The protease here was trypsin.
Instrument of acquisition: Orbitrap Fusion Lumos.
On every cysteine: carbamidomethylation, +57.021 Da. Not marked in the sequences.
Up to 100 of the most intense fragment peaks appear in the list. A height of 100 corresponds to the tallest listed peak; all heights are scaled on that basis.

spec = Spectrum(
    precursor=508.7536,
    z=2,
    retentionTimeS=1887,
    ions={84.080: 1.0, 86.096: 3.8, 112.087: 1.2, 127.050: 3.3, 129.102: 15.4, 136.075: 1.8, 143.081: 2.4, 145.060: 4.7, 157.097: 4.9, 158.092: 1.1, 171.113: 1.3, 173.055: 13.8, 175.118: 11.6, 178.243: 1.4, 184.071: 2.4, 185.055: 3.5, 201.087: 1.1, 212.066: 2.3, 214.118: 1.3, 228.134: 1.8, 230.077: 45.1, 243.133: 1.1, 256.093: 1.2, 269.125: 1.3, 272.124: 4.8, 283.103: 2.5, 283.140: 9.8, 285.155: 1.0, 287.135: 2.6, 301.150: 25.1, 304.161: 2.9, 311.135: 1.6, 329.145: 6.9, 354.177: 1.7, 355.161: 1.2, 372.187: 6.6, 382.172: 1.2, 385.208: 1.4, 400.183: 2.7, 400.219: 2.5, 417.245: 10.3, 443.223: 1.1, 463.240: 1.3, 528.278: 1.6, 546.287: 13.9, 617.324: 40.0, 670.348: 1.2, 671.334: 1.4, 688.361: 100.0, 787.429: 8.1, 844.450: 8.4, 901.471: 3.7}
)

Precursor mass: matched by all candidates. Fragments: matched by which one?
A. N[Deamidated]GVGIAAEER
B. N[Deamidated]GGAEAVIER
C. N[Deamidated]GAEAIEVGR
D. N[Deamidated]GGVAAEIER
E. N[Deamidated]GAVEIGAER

Option D. Matches (b and y ions) = 8 for A, 8 for B, 4 for C, 13 for D and 5 for E.

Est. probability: 99%
Peaks accounted for: {"y6": 688.361, "b3": 230.077, "y5": 617.324, "a4": 301.150, "GV-CO internal": 129.102, "y4": 546.287, "b2": 173.055, "y1": 175.118, "y3": 417.245, "y8": 844.450, "y7": 787.429, "b4": 329.145, "a5": 372.187, "GV internal": 157.097, "AAE internal": 272.124, "a2": 145.060, "L/I immonium": 86.096, "y9": 901.471, "y2": 304.161, "b5": 400.183, "y2-NH3": 287.135, "y3-NH3": 400.219, "AA internal": 143.081, "b3-H2O": 212.066, "GVA internal": 228.134, "y4-H2O": 528.278, "b4-H2O": 311.135, "AAEI internal": 385.208, "y6-NH3": 671.334, "GGV internal": 214.118, "VA internal": 171.113, "y6-H2O": 670.348, "R-NH3 immonium": 112.087, "b5-H2O": 382.172, "EI internal": 243.133, "y1-NH3": 158.092, "AE internal": 201.087, "GGVA internal": 285.155}